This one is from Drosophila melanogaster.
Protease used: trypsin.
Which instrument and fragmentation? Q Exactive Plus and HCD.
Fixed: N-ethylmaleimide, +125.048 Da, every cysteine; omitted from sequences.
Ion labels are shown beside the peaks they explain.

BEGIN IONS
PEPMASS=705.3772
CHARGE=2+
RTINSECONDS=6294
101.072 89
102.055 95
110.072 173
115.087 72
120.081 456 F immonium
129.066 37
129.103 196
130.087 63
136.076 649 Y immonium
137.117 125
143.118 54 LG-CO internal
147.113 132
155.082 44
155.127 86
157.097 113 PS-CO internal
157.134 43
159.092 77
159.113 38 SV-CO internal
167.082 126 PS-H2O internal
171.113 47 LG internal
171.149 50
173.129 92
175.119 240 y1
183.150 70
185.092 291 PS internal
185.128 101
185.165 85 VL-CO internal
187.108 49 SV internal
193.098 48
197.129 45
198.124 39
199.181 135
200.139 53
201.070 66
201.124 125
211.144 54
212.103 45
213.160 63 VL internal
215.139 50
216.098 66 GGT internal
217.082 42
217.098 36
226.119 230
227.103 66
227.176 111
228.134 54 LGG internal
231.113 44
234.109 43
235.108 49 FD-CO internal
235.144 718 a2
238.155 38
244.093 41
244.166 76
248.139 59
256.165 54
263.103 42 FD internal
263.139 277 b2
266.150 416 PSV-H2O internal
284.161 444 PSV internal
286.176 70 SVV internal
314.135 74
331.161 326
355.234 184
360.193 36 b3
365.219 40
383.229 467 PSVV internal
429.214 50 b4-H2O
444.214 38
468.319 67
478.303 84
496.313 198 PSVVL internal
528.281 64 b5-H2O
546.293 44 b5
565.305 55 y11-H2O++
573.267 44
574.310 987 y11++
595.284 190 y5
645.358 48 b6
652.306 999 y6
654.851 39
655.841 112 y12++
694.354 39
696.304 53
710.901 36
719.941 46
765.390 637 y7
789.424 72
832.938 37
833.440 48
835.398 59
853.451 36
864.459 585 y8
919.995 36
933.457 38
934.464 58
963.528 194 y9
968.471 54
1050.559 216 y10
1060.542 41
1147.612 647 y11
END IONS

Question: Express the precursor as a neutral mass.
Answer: Using (m/z − 1.00728) × 2, the mass is 1408.740 Da.

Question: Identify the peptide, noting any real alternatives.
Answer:
- VYPSVVLGGTFDR: 99%

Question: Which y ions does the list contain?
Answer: y1, y5, y6, y7, y8, y9, y10, y11 and y12.

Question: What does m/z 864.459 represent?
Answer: The ion at m/z 864.459 is y8, corresponding to the last 8 residues (VLGGTFDR), charge 1+.